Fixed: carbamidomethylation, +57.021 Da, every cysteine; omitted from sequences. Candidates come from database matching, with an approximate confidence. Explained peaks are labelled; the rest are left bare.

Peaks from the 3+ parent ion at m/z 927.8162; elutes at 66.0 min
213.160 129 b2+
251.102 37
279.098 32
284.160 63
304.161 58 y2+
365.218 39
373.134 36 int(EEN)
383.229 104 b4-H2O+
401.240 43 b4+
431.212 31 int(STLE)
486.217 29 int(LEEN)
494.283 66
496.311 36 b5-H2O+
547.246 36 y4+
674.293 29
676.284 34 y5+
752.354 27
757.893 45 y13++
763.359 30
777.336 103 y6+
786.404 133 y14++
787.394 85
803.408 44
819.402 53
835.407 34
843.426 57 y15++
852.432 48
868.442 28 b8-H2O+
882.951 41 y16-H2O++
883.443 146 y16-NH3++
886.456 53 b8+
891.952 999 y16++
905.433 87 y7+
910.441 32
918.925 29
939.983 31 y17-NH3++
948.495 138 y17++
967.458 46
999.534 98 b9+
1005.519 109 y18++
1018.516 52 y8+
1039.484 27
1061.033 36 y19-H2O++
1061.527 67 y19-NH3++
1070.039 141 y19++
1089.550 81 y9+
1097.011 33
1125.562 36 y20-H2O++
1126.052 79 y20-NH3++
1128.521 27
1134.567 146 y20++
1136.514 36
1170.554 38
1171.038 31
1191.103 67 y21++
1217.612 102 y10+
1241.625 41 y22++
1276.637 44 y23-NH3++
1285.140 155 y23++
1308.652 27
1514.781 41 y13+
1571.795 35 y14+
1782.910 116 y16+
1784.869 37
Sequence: VISTLEENLPNGPSIQALKTENEER
Probability: 0.99
Also possible: -
Modifications: none; Elemental formula: C118H197N33O44; Monoisotopic mass: 2780.4192 Da; Share of listed intensity explained: 80%; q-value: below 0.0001; Protein: Leucine-rich PPR motif-containing protein, mitochondrial (A0A7M7LV84); Location: 1308-1332; Species: Nasonia vitripennis; Residues the ladder does not order: V1-I2, P13-I15, N22-E23, E24-R25

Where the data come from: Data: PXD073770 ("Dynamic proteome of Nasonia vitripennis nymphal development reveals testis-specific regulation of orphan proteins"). Species sampled: Nasonia vitripennis. Digest: trypsin. Which instrument? Q Exactive HF.